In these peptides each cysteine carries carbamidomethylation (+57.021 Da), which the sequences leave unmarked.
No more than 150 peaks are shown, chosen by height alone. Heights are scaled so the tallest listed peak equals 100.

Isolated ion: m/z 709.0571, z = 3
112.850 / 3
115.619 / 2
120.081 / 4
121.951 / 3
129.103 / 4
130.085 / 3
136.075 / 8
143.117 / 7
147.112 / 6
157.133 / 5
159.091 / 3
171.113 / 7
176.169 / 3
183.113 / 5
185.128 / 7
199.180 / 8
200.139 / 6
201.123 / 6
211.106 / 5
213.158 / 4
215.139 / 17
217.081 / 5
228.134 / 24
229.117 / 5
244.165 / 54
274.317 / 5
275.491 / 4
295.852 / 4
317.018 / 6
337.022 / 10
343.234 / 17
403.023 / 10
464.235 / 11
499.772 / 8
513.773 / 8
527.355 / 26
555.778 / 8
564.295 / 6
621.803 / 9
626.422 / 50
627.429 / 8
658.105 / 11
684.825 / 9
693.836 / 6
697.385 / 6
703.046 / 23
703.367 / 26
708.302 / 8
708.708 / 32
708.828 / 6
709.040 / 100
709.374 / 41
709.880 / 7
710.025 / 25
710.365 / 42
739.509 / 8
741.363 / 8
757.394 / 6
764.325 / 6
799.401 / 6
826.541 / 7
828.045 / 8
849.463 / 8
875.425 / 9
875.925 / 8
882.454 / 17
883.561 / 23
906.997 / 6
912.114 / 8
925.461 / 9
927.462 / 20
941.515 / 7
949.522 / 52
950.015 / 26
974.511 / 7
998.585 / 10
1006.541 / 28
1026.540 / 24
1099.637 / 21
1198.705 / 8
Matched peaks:
- 244.165: y2
- 949.522: y18(2+)
- 626.422: y6
- 1006.541: y19(2+)
- 527.355: y5
- 950.015: y18(2+) iso1
- 1026.540: b9
- 228.134: b2
- 883.561: y9
- 703.046: precursor-H2O(3+)
- 1099.637: y11
- 927.462: b8
- 343.234: y3
- 464.235: b8(2+)
- 998.585: y10
- 684.825: b13-H2O(2+)
- 621.803: b11(2+)
- 627.429: y6 iso1
- 849.463: y16(2+)
- 555.778: b10-NH3(2+)
- 1198.705: y12
- 513.773: b9(2+)
- 741.363: b14-H2O(2+)
- 739.509: y7
- 136.075: imm(Y)
- 941.515: b18(2+)
- 826.541: y8
- 171.113: internal-VA
- 185.128: internal-LA
- 143.117: internal-VA-CO
- 693.836: b13(2+)
- 564.295: b10(2+)
- 147.112: y1
- 799.401: b7
- 201.123: internal-SL
- 200.139: a2
- 211.106: b2-NH3
- 157.133: internal-LA-CO
- 183.113: internal-SL-H2O
- 217.081: internal-TD
- 213.158: internal-LV
- 129.103: y1-H2O
- 130.085: y1-NH3
Peptide call: LNSLAHYQVTDGSLVALVPK
Estimated probability: 0.99
Explained intensity: 55%; Residues the ladder does not order: S3-L4, A5-Y7, A16-L17

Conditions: Sample species: Homo sapiens. Digestion protease: trypsin. These are HCD spectra.